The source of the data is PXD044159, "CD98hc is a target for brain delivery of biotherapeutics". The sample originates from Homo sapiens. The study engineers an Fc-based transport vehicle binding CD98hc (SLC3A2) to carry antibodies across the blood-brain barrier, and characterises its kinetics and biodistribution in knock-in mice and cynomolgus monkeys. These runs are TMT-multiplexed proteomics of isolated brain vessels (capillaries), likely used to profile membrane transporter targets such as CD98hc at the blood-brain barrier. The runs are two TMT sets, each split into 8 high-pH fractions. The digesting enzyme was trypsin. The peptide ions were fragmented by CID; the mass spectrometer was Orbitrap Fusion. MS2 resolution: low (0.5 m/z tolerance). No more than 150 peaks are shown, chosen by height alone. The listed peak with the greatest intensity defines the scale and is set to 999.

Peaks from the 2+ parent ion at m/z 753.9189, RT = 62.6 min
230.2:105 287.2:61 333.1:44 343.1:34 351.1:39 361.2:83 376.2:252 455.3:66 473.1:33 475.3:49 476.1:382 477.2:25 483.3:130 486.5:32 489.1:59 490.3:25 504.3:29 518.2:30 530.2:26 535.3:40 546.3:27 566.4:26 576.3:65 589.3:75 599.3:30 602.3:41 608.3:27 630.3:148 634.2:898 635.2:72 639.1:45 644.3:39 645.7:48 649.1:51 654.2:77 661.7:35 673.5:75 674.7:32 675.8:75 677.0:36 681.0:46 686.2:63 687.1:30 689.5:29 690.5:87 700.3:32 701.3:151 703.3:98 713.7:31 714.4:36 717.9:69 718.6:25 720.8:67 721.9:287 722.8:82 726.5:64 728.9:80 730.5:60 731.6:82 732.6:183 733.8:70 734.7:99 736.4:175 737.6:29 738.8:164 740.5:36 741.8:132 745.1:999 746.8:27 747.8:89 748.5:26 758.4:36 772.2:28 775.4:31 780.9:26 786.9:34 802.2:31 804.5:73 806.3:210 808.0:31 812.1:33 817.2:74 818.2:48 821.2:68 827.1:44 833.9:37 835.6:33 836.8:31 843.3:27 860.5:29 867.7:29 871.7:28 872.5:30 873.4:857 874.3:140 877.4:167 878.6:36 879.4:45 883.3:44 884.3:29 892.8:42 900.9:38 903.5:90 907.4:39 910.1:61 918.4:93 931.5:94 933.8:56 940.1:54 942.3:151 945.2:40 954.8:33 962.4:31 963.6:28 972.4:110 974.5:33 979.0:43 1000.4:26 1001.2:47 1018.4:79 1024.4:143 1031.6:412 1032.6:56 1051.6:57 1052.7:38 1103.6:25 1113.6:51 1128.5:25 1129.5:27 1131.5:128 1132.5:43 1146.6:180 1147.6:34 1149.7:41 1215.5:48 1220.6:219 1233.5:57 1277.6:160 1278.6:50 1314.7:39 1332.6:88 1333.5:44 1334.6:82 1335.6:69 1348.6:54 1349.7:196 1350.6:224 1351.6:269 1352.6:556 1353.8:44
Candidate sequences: {"[+229.1629]-MDLNNNSLK[+229.1629]": "99%"}
Formula: C58[13C]8H113N15[15N]2O20S
Monoisotopic mass: 1505.8278 Da
Precursor mass error: -3.0 ppm
Protein: Zinc finger protein ZFPM2 (ZFPM2, Q8WW38)
Protein's organism: Homo sapiens
Precursor neutral mass: 1505.823 Da
Ion assignments: 333.1 -> a1 | 361.2 -> b1 | 376.2 -> y1 | 476.1 -> b2 | 477.2 -> b2 iso1 | 576.3 -> y3 | 589.3 -> b3 | 690.5 -> y4 | 703.3 -> b4 | 745.1 -> p-H2O++ | 804.5 -> y5 | 918.4 -> y6 | 931.5 -> b6 | 1018.4 -> b7 | 1031.6 -> y7 | 1032.6 -> y7 iso1 | 1113.6 -> b8-H2O | 1128.5 -> y8-H2O | 1131.5 -> b8 | 1132.5 -> b8 iso1 | 1146.6 -> y8 | 1147.6 -> y8 iso1